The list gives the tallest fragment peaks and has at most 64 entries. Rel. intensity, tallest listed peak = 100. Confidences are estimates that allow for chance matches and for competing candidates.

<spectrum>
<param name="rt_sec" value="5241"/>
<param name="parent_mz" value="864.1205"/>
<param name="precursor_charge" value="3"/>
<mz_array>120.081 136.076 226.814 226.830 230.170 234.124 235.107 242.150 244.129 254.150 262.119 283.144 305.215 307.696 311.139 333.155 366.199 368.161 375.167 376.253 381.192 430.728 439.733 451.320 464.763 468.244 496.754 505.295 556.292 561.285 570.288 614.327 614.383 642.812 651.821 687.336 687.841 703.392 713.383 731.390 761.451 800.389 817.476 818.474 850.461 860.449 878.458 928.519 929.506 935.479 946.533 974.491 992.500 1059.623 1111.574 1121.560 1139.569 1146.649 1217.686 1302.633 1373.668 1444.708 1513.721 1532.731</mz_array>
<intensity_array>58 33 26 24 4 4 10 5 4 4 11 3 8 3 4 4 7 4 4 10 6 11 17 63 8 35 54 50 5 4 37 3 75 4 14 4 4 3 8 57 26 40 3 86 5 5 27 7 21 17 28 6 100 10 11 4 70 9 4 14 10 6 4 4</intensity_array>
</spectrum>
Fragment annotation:
* 451.32 = y1 +K[+304.2071]
* 614.38 = y2 +Y
* 307.70 = y2^2
* 761.45 = y3 +F
* 818.47 = y4 +G
* 946.53 = y5 +Q
* 1059.62 = y6 +L
* 1146.65 = y7 +S
* 1217.69 = y8 +A
* 376.25 = b1 +[+304.2071]-A
* 505.30 = b2 +E
* 731.39 = b4 +PE
* 878.46 = b5 +F
* 935.48 = b6 +G
* 992.50 = b7 +G
* 1139.57 = b8 +F
* 1302.63 = b9 +Y
* 1373.67 = b10 +A
* 1444.71 = b11 +A
* 929.51 = y5-17
* 713.38 = b4-18
* 860.45 = b5-18
* 974.49 = b7-18
* 1121.56 = b8-18
* 1513.72 = b12-18
* 703.39 = a4
* 850.46 = a5
* 1111.57 = a8
* 235.11 = internal YA
* 242.15 = internal LQ
* 262.12 = internal FGG
* 283.14 = internal FY-28
* 311.14 = internal FY
* 333.16 = internal QGF
* 368.16 = internal GFY
* 120.08 = immonium F
* 136.08 = immonium Y
* 305.22 = whole tag
Candidate: [+304.2071]-AEPEFGGFYAASLQGFYK[+304.2071]
Est. probability: 0.99
Mods: a TMTpro tag on the N-terminus and a TMTpro tag on K18 | Elemental formula: C111[13C]14H178N22[15N]4O33 | Calculated monoisotopic mass: 2589.3401 Da | Error: -0.2 ppm | Matched intensity: 72% | Cleavages seen: 16 of 17 | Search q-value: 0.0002 | From protein: Thiamine pyrimidine synthase (nrtA, Q6MLI9) | Protein positions: 32-49 | Measured neutral mass: 2589.340 Da | Order taken from the database: P3-E4

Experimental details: Origin (species): Bdellovibrio bacteriovorus HD100. Cell pellets boiled in SDS/DTT, SP3 cleanup, trypsin digestion, TMTpro 18-plex labelling with pooled reference, high-pH reversed-phase prefractionation into 9 pools, nano-LC C18 DDA on Orbitrap with HCD. enzyme=trypsin. Mass spectrometer used: Orbitrap Fusion Lumos.